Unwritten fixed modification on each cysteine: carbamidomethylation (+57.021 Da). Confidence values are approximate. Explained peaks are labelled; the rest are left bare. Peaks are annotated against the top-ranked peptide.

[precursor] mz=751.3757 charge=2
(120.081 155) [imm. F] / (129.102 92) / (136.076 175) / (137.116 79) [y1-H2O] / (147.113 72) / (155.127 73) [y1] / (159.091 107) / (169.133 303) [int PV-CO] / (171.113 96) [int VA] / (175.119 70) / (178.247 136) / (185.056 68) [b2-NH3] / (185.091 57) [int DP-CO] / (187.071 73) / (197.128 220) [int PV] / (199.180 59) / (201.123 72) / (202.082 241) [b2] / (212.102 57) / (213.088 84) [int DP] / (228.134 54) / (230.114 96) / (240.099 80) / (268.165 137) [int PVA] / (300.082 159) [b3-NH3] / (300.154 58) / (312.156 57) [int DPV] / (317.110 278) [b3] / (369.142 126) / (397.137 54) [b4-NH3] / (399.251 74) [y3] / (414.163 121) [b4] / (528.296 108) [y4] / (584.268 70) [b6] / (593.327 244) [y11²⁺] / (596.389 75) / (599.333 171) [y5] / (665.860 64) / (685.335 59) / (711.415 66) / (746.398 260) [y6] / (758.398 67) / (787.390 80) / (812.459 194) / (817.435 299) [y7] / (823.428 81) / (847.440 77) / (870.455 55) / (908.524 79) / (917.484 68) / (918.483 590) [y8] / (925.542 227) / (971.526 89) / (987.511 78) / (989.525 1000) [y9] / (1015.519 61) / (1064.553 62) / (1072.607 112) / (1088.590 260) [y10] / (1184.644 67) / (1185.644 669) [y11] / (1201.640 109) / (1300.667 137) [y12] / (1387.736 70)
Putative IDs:
1. SNDPVATAFAEMLK(+8): 99%
Molecular formula: C59[13C]6H104N14[15N]2O22S; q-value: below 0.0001; From protein: Tropomodulin-3 (TMOD3, Q9NYL9); Location: 239-252; Species: Homo sapiens; Precursor neutral mass: 1500.737 Da; Order not shown by the fragments: S1-N2, M12-L13

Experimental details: The sample analysed here came from Homo sapiens. Recorded for this sample: strain: PC-3; material: cells; extract: streptavidin pull-down of APEX-biotinylated proteins; silac mix: light empty-vector APEX control and heavy APEX-G3BP1. The enzyme used for digestion was trypsin. How were the spectra acquired? On Orbitrap Fusion Lumos, using HCD.